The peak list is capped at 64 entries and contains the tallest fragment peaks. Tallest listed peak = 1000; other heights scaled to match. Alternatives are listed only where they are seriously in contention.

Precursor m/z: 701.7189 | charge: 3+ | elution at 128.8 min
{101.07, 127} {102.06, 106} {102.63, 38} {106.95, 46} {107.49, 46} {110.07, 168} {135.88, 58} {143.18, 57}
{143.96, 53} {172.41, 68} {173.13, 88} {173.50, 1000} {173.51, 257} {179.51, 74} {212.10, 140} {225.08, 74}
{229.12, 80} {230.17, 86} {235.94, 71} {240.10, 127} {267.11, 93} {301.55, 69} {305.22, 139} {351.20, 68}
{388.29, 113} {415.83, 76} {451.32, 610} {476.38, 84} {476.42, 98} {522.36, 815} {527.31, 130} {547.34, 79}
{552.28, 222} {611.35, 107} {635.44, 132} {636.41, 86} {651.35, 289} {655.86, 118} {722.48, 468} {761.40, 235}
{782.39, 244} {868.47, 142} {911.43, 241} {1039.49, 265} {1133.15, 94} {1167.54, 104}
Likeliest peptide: TAIHEVMEQQTISIAK(+304.21)
Posterior probability: 0.99
Close rivals: none close
Mods: a TMTpro tag on K16
Calculated mass: 2102.1366 Da
Intensity explained: 52%
Peak assignments:
| m/z | ion |
|---|---|
| 101.07 | imm(Q) |
| 102.06 | imm(E) |
| 110.07 | imm(H) |
| 229.12 | int EV |
| 267.11 | int HE |
| 305.22 | cleaved tag |
| 451.32 | y1 |
| 522.36 | y2 |
| 552.28 | b5 |
| 635.44 | y3 |
| 651.35 | b6 |
| 722.48 | y4 |
| 782.39 | b7 |
| 911.43 | b8 |
| 1039.49 | b9 |
| 1167.54 | b10 |

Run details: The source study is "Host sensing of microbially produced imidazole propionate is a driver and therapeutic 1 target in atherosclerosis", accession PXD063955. Source organism: Mus musculus. Protein cleavage by trypsin. The instrument was Orbitrap Fusion, and the fragmentation method was HCD.